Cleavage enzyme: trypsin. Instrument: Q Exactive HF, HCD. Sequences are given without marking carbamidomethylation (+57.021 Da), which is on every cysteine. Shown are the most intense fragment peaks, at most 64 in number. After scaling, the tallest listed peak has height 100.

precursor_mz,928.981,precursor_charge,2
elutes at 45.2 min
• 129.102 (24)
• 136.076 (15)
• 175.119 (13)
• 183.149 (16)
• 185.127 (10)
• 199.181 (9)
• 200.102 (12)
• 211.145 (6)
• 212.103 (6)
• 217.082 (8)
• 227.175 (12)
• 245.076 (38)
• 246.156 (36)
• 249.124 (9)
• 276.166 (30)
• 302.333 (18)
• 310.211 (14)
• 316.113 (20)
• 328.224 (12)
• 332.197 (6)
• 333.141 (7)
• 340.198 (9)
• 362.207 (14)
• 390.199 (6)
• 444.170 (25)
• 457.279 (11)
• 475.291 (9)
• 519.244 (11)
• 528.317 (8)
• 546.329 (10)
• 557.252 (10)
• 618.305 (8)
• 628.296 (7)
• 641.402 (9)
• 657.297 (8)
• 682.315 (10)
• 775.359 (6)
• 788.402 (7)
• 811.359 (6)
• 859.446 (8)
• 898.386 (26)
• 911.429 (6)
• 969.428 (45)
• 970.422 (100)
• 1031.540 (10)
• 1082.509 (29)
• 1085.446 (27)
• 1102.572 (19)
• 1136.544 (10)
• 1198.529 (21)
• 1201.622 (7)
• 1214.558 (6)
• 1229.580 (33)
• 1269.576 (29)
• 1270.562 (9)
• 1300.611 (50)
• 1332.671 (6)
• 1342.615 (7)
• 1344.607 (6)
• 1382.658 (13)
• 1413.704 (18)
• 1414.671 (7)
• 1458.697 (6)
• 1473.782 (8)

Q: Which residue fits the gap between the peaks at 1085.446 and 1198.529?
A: Gap of 113.083 observed, consistent with residue mass 113.084 for leucine or isoleucine (L/I).

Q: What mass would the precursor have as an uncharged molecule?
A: 1855.947 Da, calculated as (m/z − 1.00728) × 2.

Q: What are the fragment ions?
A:
- y1 +R, 175.119
- y2 +T, 276.166
- y5 +HED, 657.297
- y8 +PSE, 970.422
- y9 +D, 1085.446
- y10 +I, 1198.529
- y11 +A, 1269.576
- y12 +L, 1382.658
- b2 +LL, 227.175
- b3 +T, 328.224
- b4 +F, 475.291
- b3-H2O, 310.211
- b4-H2O, 457.279
- b6-H2O, 641.402
- a2, 199.181
- internal-FLA, 332.197
- internal-LTF, 362.207

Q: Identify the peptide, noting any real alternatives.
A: LLTFLAIDPSEHEDTR
Certainty: highly likely, 90%
Other possibilities: n/a
Likely interfering peptide: DEAQIAFIASEYSADAR, charge 2, m/z 928.93; its peaks: b2 245.076, y2 246.156, b3 316.113, b4 444.170, b5 557.252, b6 628.296, y6 682.315, b7 775.359, y7 811.359, y8 898.386, y9 969.428, y10 1082.509, y11 1229.580, y12 1300.611, y13 1413.704